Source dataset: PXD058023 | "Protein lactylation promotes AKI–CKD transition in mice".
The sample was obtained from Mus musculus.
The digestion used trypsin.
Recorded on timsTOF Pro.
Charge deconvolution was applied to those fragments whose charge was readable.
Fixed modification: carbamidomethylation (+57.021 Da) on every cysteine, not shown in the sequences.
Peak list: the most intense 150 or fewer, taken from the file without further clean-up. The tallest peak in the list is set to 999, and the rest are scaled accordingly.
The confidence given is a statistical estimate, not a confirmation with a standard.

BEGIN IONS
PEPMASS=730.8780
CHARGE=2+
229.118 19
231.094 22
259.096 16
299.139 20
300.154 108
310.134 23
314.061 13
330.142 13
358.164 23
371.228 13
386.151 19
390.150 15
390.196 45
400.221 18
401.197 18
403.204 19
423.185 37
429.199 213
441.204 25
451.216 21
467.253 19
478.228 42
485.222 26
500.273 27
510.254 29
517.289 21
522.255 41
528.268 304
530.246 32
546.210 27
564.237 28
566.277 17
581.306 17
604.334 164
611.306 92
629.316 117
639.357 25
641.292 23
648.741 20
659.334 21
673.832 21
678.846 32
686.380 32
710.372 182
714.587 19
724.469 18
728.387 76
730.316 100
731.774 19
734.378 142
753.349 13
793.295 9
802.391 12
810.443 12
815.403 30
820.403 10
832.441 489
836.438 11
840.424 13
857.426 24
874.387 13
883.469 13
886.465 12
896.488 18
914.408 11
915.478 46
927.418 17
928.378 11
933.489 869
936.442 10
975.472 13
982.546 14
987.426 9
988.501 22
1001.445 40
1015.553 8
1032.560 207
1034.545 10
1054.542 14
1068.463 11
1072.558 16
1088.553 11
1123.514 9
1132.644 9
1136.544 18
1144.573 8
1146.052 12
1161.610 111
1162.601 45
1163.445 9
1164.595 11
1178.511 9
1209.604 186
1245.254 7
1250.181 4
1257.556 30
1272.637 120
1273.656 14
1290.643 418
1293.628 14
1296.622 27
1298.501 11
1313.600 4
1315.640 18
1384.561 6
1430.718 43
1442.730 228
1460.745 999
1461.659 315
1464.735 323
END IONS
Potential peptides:
- AVEEVTVEK(hib)NEK (90%)
Elemental formula: C62H105N15O25 | Mass error: +0.6 ppm | Explained intensity: 64% | Backbone bonds with an ion: 8 of 11 | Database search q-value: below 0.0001 | Protein: Tight junction protein 1 (Tjp1, P39447) | Position in protein: 366-377 | Taxon: Mus musculus | Measured neutral mass: 1459.741 Da
Labelled peaks:
prec+ 1460.745
y(7)+ 933.489
y(6)+ 832.441
y(10)+ 1290.643
b(5)+ 528.268
b(4)+ 429.199
y(8)+ 1032.560
b(7)-H2O+ 710.372
y(4)+ 604.334
y(10)-H2O+ 1272.637
b(6)+ 629.316
y(9)+ 1161.610
b(3)+ 300.154
b(6)-H2O+ 611.306
b(7)+ 728.387
y(7)-H2O+ 915.478
y(3)+ 390.196
b(5)-H2O+ 510.254
a(5)+ 500.273
b(11)-H2O+ 1296.622
b(8)+ 857.426
int(VEE) 358.164
int(VE) 229.118
y(7)++ 467.253
y(9)++ 581.306
int(EE) 259.096
b(9)-NH3+ 1054.542
y(9)-NH3+ 1144.573